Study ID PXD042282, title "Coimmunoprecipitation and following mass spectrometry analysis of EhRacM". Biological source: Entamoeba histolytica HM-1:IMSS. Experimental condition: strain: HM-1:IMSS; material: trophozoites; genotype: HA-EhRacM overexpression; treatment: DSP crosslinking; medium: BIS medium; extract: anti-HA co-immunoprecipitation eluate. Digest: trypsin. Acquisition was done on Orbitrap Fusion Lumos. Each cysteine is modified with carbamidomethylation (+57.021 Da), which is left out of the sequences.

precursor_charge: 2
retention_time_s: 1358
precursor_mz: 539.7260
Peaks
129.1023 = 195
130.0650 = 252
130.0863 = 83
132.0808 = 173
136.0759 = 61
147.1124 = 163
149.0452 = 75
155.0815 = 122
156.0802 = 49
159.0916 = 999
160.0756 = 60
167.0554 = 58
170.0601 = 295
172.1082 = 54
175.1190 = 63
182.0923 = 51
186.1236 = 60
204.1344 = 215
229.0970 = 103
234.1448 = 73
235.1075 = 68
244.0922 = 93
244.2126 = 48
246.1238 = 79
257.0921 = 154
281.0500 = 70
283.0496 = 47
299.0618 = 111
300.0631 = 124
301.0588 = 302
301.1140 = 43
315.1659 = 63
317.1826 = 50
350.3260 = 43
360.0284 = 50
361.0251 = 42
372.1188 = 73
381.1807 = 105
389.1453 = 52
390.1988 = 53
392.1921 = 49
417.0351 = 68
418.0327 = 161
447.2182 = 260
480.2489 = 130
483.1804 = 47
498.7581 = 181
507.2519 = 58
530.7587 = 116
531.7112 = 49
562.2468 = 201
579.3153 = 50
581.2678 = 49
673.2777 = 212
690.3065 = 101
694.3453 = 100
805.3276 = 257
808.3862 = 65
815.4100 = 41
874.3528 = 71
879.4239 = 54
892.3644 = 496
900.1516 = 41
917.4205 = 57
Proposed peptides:
1) WSDQDGGEGK (secure)
Precursor mass error: +1.0 ppm | Intensity explained: 47% | Measured neutral mass: 1077.437 Da | Residues the ladder does not order: G7-E8
Assigned peaks: 159.0916 = imm W, 892.3644 = y9, 447.2182 = y5, 805.3276 = y8, 204.1344 = y2, 673.2777 = y7-NH3, 562.2468 = y6, 129.1023 = y1-H2O, 147.1124 = y1, 690.3065 = y7, 244.0922 = internal-DQ, 130.0863 = y1-NH3, 246.1238 = a2, 874.3528 = y9-H2O, 315.1659 = y3-H2O, 186.1236 = y2-H2O, 390.1988 = y4, 389.1453 = b3, 301.1140 = internal-QDG
Further peaks fit a co-eluting peptide: QAANDVVM[Oxidation]SK [z=2] - 234.1448 = y2, 381.1807 = y3, 480.2489 = y4, 579.3153 = y5, 694.3453 = y6, 808.3862 = y7, 879.4239 = y8